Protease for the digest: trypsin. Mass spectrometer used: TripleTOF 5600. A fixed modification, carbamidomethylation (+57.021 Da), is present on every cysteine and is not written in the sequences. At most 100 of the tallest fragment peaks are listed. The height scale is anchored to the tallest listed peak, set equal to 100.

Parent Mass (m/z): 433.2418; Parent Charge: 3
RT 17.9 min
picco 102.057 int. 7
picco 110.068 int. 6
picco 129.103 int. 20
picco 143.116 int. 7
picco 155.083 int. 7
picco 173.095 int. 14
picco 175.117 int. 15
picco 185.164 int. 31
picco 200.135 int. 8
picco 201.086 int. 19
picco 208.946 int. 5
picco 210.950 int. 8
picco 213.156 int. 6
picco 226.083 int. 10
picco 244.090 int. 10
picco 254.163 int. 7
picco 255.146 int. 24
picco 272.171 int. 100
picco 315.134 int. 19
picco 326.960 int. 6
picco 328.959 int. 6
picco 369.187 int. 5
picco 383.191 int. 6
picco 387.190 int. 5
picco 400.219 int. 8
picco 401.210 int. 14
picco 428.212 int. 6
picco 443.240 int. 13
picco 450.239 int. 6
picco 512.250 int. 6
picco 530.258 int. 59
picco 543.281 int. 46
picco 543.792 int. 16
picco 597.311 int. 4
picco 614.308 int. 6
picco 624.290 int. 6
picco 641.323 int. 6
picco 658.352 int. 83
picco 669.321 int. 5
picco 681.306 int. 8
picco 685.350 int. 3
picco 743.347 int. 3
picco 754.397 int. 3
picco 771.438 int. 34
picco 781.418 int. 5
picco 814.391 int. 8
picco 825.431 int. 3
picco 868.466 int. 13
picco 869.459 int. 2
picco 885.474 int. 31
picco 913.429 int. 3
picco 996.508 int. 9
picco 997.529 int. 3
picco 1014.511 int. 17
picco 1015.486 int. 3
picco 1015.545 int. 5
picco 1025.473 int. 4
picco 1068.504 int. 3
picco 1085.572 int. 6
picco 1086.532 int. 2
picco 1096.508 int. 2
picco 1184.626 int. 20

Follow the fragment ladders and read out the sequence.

The precursor's neutral mass is 1296.704 Da, given m/z 433.2418 and charge 3+.

Stepping through the y ions from the C-terminus, beginning from water plus a proton (19.018):
y1 175.117: +156.099 = R
y2 272.171: +97.054 = P
y3 401.210: +129.039 = E
y4 530.258: +129.048 = E
y5 658.352: +128.094 = K
y6 771.438: +113.086 = L/I
y7 885.474: +114.036 = N
y8 1014.511: +129.037 = E
y10 1184.626: +170.115 = a gap, perhaps A + V, or G + L/I
What is left from the last y ion to MH+: 113.08 = L/I

From these steps alone: L[170.115]ENLKEEPR. L stands for leucine or isoleucine, which have the same mass.

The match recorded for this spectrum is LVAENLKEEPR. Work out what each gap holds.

Gap 170.115 -> VA (170.106)
Calculated mass 1296.704 Da; observed 1296.704 Da.

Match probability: 0.99
Peak assignments: y1 (175.117); a2 (185.164); AE internal (201.086); b2 (213.156); EN-H2O internal (226.083); EN internal (244.090); y2-NH3 (255.146); y2 (272.171); y3 (401.210); AENL internal (428.212); y7++ (443.240); y4-H2O (512.250); y4 (530.258); y9++ (543.281); y5-NH3 (641.323); y5 (658.352); y6-NH3 (754.397); y6 (771.438); y7-NH3 (868.466); y7 (885.474); y8-H2O (996.508); y8 (1014.511); y9 (1085.572); y10 (1184.626)